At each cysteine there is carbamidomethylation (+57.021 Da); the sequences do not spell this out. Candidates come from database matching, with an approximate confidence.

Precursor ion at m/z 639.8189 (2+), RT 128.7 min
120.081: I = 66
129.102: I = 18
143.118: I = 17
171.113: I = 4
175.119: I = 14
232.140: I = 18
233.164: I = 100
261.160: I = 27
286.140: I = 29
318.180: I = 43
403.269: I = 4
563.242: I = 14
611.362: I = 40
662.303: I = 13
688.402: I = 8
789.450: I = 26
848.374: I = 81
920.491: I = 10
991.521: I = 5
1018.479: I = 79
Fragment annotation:
ion	m/z
y1	175.119
y2	232.140
y5	563.242
y6	662.303
y8	848.374
y10	1018.479
b2	261.160
b3	318.180
a2	233.164
IG-CO internal	143.118
IG internal	171.113
Imm-F	120.081
Top candidate: FIGIGEVSEDGR [very strong, 99%]
Mods: none; Calculated monoisotopic mass: 1277.6252 Da; Share of listed intensity explained: 77%; Cleavages seen: 7 of 11; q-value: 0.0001; Protein match: tRNA pseudouridine synthase B (truB, A5W985); Location: 284-295; Species: Pseudomonas putida; Precursor neutral mass: 1277.623 Da
Another precursor seems to contribute: ADVAMTGEITLR, charge 2, m/z 638.83; its peaks: b3 286.140, y6 688.402, y7 789.450, y8 920.491, y9 991.521

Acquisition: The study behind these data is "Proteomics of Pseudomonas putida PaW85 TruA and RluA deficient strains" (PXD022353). Source species: Pseudomonas putida KT2440. The sample: strain: PaW85 (KT2440 isogenic); material: whole cells; genotype: rluA deletion; medium: M9 glucose + casamino acids; time: mid-log phase. The enzyme used for digestion was trypsin. MS/MS acquired on LTQ Orbitrap XL.